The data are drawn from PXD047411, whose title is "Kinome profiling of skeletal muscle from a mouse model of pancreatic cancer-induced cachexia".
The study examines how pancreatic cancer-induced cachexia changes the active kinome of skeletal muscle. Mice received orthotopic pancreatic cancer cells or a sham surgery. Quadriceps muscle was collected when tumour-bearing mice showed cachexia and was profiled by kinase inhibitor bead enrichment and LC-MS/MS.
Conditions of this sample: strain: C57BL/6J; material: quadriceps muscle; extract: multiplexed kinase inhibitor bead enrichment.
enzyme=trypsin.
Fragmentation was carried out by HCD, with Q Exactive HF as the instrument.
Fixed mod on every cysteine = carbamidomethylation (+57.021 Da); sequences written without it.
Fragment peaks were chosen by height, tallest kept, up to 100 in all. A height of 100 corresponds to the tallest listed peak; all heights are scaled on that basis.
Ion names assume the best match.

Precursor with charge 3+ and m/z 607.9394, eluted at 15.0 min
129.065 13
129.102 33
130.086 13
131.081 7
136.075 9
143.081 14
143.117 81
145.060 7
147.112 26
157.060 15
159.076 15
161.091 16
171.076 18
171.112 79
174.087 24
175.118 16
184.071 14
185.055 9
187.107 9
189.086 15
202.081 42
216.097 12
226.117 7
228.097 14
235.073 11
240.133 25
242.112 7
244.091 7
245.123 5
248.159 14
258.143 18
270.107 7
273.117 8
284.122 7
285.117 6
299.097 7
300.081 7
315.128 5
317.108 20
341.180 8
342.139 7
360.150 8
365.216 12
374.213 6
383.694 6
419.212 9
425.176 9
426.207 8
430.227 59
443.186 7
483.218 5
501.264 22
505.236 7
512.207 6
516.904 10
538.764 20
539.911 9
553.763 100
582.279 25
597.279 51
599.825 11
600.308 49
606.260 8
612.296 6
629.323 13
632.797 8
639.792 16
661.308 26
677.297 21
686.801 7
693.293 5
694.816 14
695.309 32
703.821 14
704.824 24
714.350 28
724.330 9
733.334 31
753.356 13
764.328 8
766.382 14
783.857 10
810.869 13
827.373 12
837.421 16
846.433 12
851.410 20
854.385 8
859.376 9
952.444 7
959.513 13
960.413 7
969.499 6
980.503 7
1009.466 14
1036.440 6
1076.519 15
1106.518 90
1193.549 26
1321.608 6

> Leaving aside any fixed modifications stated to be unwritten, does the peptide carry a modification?
No, nothing to report.

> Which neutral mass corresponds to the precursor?
A neutral mass of 1820.796 Da follows from (m/z − 1.00728) × 3.

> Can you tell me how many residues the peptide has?
16 residues in total.

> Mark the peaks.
[(175.118, "y1"), (374.213, "y3"), (600.308, "y5"), (714.350, "y6"), (851.410, "y7"), (426.207, "y7²⁺"), (1076.519, "y9"), (538.764, "y9²⁺"), (582.279, "y10²⁺"), (639.792, "y11²⁺"), (703.821, "y12²⁺"), (753.356, "y13²⁺"), (810.869, "y14²⁺"), (854.385, "y15²⁺"), (202.081, "b2"), (317.108, "b3"), (694.816, "y12-H2O²⁺"), (695.309, "y12-NH3²⁺"), (184.071, "b2-H2O"), (185.055, "b2-NH3"), (299.097, "b3-H2O"), (300.081, "b3-NH3"), (174.087, "a2")]

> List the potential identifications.
NSDVQDSPQHNPEQAR (confident, 99%)

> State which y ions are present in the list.
y1, y3, y5, y6, y7, y9, y10, y11, y12, y13, y14 and y15.